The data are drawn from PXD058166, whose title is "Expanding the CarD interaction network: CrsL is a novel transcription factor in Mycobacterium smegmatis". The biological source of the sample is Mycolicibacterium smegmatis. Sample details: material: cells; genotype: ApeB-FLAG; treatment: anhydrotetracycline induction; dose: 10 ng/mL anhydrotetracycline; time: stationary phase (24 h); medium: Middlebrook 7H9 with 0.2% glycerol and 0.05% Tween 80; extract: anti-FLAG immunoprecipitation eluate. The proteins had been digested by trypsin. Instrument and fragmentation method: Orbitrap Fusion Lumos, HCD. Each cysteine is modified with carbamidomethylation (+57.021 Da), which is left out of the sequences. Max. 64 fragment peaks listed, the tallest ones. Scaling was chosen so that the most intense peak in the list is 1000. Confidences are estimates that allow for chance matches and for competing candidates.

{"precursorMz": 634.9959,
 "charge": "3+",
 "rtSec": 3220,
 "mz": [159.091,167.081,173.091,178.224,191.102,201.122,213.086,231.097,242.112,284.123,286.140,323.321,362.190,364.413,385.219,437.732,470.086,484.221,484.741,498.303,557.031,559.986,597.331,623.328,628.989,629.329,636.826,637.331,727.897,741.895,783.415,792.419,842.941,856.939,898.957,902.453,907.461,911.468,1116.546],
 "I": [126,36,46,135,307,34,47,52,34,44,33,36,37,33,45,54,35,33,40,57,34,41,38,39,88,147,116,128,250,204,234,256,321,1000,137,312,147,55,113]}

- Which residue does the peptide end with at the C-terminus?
  The residue is alanine (A).

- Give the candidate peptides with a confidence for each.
    LRDLMSWVDRPITETA | confident, 99%

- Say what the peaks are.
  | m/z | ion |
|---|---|
| 159.091 | immonium W |
| 173.091 | y2-H2O |
| 191.102 | y2 |
| 213.086 | int(TE-H2O) |
| 231.097 | int(TE) |
| 385.219 | b3 |
| 498.303 | b4 |
| 628.989 | prec-H2O³⁺ |
| 629.329 | prec-H2O³⁺ 13C |
| 636.826 | b10²⁺ |
| 637.331 | b10²⁺ 13C |
| 741.895 | b12²⁺ |
| 783.415 | b13-H2O²⁺ |
| 792.419 | b13²⁺ |
| 856.939 | b14²⁺ |
| 898.957 | b15-NH3²⁺ |
| 902.453 | b7 |
| 907.461 | b15²⁺ |
| 1116.546 | b9 |

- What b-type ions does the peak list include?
  b3, b4, b7, b9, b10, b12, b13, b14 and b15.

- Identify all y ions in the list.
  y2.

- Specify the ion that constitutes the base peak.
  The ion b14²⁺ gives the peak at m/z 856.939; it corresponds to the first 14 residues (LRDLMSWVDRPITE), charge 2+.

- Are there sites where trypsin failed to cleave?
  1, located after R2.